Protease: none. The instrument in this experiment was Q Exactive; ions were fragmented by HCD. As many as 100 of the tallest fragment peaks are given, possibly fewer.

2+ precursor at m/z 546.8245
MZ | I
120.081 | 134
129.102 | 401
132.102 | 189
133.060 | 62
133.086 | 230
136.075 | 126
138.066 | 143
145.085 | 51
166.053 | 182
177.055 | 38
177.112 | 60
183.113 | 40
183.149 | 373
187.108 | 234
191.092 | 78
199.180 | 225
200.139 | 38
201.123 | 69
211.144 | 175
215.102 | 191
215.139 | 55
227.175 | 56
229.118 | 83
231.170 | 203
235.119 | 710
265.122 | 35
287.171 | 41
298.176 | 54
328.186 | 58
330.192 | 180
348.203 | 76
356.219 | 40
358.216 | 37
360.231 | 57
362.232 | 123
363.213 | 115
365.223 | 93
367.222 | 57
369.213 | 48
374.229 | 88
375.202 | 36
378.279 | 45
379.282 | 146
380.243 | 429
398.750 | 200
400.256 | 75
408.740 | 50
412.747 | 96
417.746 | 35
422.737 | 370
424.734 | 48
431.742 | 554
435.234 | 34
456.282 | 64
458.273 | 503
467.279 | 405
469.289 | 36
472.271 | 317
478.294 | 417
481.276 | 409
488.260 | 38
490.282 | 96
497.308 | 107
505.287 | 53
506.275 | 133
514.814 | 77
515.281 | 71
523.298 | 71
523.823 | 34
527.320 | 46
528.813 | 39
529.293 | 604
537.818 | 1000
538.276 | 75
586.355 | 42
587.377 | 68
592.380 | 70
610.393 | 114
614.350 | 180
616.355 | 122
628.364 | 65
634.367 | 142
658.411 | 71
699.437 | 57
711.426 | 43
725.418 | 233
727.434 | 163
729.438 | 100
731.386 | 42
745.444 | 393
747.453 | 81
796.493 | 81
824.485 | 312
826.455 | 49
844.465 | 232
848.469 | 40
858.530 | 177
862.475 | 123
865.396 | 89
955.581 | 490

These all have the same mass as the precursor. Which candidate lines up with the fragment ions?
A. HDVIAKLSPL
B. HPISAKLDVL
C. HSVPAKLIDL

Chosen: B (HPISAKLDVL). Matches among the b and y ions: 4 for A, 18 for B and 5 for C.

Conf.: 99%
Peaks accounted for: 132.102 is y1, 183.113 is internal IS-H2O, 183.149 is internal PI-CO, 187.108 is internal DV-CO, 200.139 is internal AK, 201.123 is internal IS, 211.144 is internal PI, 215.102 is internal DV, 229.118 is internal LD, 231.170 is y2, 235.119 is b2, 287.171 is internal SAK, 298.176 is internal PIS, 328.186 is y3-H2O, 330.192 is b3-H2O, 348.203 is b3, 365.223 is b7-H2O++, 369.213 is internal PISA, 374.229 is b7++, 400.256 is internal ISAK, 422.737 is b8-H2O++, 431.742 is b8++, 435.234 is b4, 456.282 is internal KLDV, 469.289 is y9-H2O++, 472.271 is b9-H2O++, 478.294 is y9++, 481.276 is b9++, 488.260 is b5-H2O, 497.308 is internal PISAK, 506.275 is b5, 537.818 is p-H2O++, 587.377 is y5, 610.393 is internal PISAKL, 616.355 is b6-H2O, 634.367 is b6, 658.411 is y6, 727.434 is y7-H2O, 729.438 is b7-H2O, 745.444 is y7, 747.453 is b7, 844.465 is b8-H2O, 858.530 is y8, 862.475 is b8, 955.581 is y9